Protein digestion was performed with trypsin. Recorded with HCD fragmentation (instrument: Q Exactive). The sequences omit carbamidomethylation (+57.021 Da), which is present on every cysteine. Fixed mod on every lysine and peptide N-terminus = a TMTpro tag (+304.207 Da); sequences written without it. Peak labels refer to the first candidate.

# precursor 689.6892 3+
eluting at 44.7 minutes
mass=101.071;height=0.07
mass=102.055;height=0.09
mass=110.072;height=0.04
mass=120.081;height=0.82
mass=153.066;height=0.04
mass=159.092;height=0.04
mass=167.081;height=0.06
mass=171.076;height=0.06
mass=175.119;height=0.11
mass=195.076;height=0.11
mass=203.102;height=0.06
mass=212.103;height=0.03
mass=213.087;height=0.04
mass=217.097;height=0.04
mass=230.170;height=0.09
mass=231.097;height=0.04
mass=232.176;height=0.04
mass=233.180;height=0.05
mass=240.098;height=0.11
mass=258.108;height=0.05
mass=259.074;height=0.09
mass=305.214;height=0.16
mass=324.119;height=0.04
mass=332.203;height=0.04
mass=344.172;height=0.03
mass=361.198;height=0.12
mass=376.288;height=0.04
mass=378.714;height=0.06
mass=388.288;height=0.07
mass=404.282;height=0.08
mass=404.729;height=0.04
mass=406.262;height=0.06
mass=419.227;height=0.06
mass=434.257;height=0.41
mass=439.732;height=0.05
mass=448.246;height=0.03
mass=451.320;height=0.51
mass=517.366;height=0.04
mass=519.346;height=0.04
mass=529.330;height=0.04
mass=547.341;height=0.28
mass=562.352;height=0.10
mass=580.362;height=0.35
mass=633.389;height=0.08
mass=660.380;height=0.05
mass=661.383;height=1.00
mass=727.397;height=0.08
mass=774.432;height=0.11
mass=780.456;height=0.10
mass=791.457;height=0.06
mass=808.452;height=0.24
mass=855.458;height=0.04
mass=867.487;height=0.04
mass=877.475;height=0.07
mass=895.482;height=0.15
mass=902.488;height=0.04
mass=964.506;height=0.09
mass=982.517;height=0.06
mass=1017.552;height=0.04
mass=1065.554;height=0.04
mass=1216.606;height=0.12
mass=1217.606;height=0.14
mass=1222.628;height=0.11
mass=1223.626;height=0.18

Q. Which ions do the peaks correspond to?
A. y1 (451.32); y2 (580.36); y3 (727.40); y4 (855.46); b1 (434.26); b2 (547.34); b3 (661.38); b4 (808.45); b5 (895.48); b6 (982.52); y2-H2O (562.35); y4-CH4SO (791.46); y4-H2O++ (419.23); b2-H2O (529.33); b5-H2O (877.48); b6-H2O (964.51); b7-H2O (1065.55); a1 (406.26); a2 (519.35); a3 (633.39); a4 (780.46); a5 (867.49); TE-CO internal (203.10); TE-H2O internal (213.09); TE internal (231.10); EQ-H2O internal (240.10); EQ internal (258.11); immonium Q (101.07); immonium E (102.06); immonium F (120.08); whole tag (305.21)

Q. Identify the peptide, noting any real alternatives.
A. ELNFSSTEQM[+15.9949]EK - secure

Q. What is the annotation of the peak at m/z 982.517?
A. m/z 982.517: b6, the first 6 residues (ELNFSS), charge 1+.

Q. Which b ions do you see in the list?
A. b1, b2, b3, b4, b5 and b6.